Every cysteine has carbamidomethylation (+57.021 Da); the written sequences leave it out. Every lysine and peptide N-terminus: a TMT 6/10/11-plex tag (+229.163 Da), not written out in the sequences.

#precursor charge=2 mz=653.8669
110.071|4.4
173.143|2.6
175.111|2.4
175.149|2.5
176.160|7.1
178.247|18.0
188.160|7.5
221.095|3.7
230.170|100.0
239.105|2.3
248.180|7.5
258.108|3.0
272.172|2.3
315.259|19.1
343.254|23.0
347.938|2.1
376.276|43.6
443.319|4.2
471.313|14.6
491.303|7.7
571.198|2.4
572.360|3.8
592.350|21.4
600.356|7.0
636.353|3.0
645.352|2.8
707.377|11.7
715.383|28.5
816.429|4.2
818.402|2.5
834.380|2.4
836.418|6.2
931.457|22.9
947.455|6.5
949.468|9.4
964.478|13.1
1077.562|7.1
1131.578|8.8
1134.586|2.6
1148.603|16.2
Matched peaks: {"cleaved tag": 230.170, "y1": 376.276, "b4": 715.383, "b1": 343.254, "b6": 931.457, "y3": 592.350, "a1": 315.259, "b2": 471.313, "y6": 964.478, "y4": 707.377, "y2": 491.303, "b3": 600.356, "y6-NH3": 947.455, "y5": 836.418, "b5": 816.429, "a2": 443.319, "a3": 572.360, "internal-QE": 258.108, "precursor-NH3++": 645.352, "y5-H2O": 818.402}
Peptide matches:
  LQEDTDK, secure, 99%
Modified residues: only the fixed ones | Calculated mass: 1305.7182 Da | Mass error: +0.8 ppm | Protein: Nucleoprotein TPR (TPR, P12270) | Precursor neutral mass: 1305.719 Da | Order not fixed by the main ion series: none

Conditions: The sample is from Homo sapiens. The sample: material: secretome (cell culture supernatant). Peptides were produced with trypsin as the protease. Instrument: Q Exactive.